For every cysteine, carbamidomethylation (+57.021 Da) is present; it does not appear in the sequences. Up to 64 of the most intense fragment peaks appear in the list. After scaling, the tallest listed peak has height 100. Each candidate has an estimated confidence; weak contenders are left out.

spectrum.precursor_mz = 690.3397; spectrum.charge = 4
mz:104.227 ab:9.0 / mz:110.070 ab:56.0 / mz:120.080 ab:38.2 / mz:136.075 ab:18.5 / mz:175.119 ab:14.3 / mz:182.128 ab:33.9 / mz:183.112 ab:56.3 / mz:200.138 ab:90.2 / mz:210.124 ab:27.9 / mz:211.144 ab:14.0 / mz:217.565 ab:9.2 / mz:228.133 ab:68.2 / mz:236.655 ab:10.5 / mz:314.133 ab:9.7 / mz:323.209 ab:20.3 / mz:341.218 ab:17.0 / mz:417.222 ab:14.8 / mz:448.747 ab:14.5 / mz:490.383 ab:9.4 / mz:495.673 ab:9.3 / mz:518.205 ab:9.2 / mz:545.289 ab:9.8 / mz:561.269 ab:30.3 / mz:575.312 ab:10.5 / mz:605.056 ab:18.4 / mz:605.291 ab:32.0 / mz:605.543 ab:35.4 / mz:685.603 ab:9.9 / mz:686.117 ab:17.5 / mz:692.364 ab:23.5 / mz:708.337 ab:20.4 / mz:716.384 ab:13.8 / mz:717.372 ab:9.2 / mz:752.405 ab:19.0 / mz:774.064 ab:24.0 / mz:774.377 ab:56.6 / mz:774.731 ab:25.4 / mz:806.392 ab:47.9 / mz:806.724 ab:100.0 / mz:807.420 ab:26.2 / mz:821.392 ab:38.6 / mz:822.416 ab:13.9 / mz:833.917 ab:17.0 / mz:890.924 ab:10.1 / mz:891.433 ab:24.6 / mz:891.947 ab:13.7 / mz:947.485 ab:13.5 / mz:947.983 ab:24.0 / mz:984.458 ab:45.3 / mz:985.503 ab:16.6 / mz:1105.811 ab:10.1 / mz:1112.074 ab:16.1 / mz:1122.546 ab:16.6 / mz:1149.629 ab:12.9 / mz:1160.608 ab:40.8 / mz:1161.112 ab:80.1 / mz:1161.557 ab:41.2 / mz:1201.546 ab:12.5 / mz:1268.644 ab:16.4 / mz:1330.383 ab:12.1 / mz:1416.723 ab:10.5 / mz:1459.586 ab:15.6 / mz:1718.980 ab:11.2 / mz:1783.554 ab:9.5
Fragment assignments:
110.070	immonium H
120.080	immonium F
136.075	immonium Y
175.119	y1
200.138	a2
210.124	b2-H2O
228.133	b2
323.209	b3-H2O
341.218	b3
417.222	y3
545.289	y4
561.269	y8^2
685.603	precursor-H2O^4
708.337	y10^2
806.392	y19^3
806.724	y19^3 13C
821.392	y6
890.924	y13^2
891.433	y13^2 13C
984.458	y7
Sequence: QVLPPSELLDHLFFHYEFQNQR via the M+1 peak (confidence 90%)
Formula: C129H185N33O35
Theoretical neutral mass: 2756.3711 Da
Protein match: NLR family member X1 (NLRX1, Q86UT6)
Location: 668-689
Organism: Homo sapiens
Stretches of unproven order: Q1-V2, P4-L9, D10-L12, E17-F18, N20-Q21

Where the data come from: Source species: Homo sapiens. Peptides were produced with trypsin as the protease. The fragmentation method was HCD.